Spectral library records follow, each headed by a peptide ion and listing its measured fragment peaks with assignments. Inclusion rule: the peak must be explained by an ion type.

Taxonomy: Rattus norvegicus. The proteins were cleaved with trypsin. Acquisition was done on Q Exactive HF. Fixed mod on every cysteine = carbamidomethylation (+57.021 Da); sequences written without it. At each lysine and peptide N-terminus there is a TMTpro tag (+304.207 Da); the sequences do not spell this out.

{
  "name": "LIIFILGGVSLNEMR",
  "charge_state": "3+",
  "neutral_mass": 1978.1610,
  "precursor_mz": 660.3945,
  "peakList": [[120.081, 71, "imm F"], [158.092, 3, "y1-NH3"], [171.113, 3, "internal-LG"], [175.119, 10, "y1"], [216.098, 4, "internal-NE-CO"], [228.134, 4, "internal-LN"], [244.093, 3, "internal-NE"], [305.214, 5, "intact tag"], [306.159, 7, "y2"], [390.303, 3, "a1"], [418.298, 19, "b1"], [531.382, 35, "b2"], [549.245, 7, "y4"], [616.471, 2, "a3"], [644.466, 78, "b3"], [662.328, 10, "y5"], [749.360, 32, "y6"], [763.540, 7, "a4"], [791.535, 100, "b4"], [848.429, 7, "y7"], [904.618, 27, "b5"], [905.450, 22, "y8"], [945.447, 3, "y9-NH3"], [962.472, 88, "y9"], [1058.522, 4, "y10-NH3"], [1075.556, 29, "y10"], [1188.643, 4, "y11"]]
}
Match confidence: near certain